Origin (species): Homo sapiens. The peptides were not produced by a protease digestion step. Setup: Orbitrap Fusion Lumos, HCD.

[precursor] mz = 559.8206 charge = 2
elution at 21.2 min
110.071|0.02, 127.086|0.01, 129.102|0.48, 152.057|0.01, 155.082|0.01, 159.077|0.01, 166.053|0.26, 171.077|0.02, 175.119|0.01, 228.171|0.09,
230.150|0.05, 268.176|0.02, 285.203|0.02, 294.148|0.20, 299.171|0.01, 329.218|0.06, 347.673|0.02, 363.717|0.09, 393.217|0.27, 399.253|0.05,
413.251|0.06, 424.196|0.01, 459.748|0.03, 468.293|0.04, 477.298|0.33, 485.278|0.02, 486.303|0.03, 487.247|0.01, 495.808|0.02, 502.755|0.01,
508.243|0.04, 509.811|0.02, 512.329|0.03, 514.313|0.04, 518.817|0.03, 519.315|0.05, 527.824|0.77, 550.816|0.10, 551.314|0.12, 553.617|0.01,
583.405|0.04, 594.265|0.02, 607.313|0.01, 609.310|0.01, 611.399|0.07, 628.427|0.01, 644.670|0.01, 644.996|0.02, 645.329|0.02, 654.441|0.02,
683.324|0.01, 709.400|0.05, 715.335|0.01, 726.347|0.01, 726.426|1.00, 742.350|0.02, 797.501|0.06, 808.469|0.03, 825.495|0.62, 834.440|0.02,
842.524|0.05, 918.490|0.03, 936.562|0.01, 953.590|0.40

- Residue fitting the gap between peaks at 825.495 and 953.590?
  The step is 128.095; lysine (K) has residue mass 128.095 and matches it.

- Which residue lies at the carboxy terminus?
  M, methionine.

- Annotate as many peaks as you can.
  166.053 → y1+
228.171 → internal VK
230.150 → y2-CH4SO+
268.176 → b2-NH3+
285.203 → b2+
294.148 → y2+
329.218 → y3-CH4SO+
363.717 → b6++
393.217 → y3+
413.251 → b7++
468.293 → b8-H2O++
477.298 → b8++
508.243 → y4+
512.329 → b4+
527.824 → parent-CH4SO++
550.816 → parent-H2O++
551.314 → parent-H2O++ M+1
583.405 → a5+
607.313 → y5+
611.399 → b5+
709.400 → b6-NH3+
726.426 → b6+
797.501 → a7+
808.469 → b7-NH3+
825.495 → b7+
834.440 → y7+
936.562 → b8-NH3+
953.590 → b8+

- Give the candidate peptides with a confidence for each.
  1. KRVQVDVKM[+15.9949] 0.99

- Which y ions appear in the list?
  y1, y2, y3, y4, y5 and y7.

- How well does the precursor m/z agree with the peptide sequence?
  The theoretical m/z is 559.8212, which gives an error of -1.0 ppm.

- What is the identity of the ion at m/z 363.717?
  The m/z 363.717 peak is b6++, meaning the first 6 residues (KRVQVD), charge 2+.

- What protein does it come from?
  Transcription intermediary factor 1-beta (TRIM28, Q13263), residues 289 to 297.